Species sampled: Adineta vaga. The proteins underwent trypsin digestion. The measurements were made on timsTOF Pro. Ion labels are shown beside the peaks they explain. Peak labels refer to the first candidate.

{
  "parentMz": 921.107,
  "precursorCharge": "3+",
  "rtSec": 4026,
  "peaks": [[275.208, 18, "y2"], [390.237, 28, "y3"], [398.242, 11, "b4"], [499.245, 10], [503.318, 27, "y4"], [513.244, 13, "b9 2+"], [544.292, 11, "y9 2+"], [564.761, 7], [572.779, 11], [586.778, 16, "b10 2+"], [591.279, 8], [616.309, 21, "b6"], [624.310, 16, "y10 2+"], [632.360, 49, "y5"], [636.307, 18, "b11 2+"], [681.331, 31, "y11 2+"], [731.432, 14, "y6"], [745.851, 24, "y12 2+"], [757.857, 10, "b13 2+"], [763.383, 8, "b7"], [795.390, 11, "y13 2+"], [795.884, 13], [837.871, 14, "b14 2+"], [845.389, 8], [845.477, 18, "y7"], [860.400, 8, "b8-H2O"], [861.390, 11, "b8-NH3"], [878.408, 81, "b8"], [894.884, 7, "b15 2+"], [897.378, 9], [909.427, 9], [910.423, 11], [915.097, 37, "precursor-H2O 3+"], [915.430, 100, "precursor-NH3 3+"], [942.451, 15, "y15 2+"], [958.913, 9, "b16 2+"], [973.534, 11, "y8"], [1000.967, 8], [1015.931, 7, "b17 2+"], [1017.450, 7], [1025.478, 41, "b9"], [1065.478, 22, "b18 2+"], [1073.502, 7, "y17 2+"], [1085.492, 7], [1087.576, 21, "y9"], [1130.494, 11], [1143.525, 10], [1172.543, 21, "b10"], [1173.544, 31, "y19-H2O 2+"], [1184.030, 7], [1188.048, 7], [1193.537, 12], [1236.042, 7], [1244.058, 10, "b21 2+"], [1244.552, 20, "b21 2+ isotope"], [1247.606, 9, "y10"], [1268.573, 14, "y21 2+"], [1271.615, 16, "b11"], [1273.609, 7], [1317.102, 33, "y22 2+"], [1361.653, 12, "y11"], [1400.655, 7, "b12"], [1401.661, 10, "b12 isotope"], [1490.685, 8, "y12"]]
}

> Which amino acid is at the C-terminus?
K (lysine).

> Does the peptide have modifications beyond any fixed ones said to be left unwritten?
Affirmative: oxidation on M6 and carbamidomethylation on C14.

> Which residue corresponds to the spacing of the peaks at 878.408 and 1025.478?
The gap equals 147.070 and corresponds to phenylalanine (F), which has a residue mass of 147.068.

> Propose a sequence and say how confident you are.
KPATAM(+15.99)FDFFVENC(+57.02)NQNVEIDKK
How sure: confident